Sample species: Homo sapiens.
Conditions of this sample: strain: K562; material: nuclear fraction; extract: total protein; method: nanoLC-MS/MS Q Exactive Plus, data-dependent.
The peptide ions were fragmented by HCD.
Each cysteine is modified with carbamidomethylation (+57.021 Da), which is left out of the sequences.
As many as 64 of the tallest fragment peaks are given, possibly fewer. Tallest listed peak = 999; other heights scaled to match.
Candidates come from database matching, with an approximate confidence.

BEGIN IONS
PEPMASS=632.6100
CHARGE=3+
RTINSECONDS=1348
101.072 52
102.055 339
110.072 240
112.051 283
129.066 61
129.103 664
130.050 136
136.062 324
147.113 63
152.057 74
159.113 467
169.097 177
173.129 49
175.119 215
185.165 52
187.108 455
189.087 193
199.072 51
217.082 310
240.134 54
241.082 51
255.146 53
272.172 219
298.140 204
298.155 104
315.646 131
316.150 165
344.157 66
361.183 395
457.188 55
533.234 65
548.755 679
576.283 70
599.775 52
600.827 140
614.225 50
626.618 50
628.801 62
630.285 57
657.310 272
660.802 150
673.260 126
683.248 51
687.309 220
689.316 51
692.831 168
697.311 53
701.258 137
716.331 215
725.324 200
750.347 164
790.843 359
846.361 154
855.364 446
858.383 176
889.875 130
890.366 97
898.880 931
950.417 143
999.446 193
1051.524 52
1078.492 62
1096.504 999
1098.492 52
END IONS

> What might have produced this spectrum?
  VSEMESHPPSQGPGDGER (confidence 0.99)

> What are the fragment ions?
101.072 Imm-Q, 102.055 Imm-E, 110.072 Imm-H, 159.113 a2, 169.097 b2-H2O, 175.119 y1, 187.108 b2, 189.087 internal SE-CO, 199.072 internal SE-H2O, 217.082 internal SE, 298.140 b3-H2O, 315.646 y6 2+, 316.150 b3, 344.157 y7 2+, 361.183 y3, 533.234 y5, 548.755 y11 2+, 630.285 y6, 660.802 y13 2+, 687.309 y7, 725.324 y14 2+, 790.843 y15 2+, 846.361 y16-H2O 2+, 855.364 y16 2+, 889.875 y17-H2O 2+, 890.366 y17-NH3 2+, 898.880 y17 2+, 999.446 y10, 1078.492 y11-H2O, 1096.504 y11

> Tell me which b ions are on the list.
b2 and b3.

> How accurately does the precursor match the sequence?
Expected m/z 632.6111; deviation -1.8 ppm.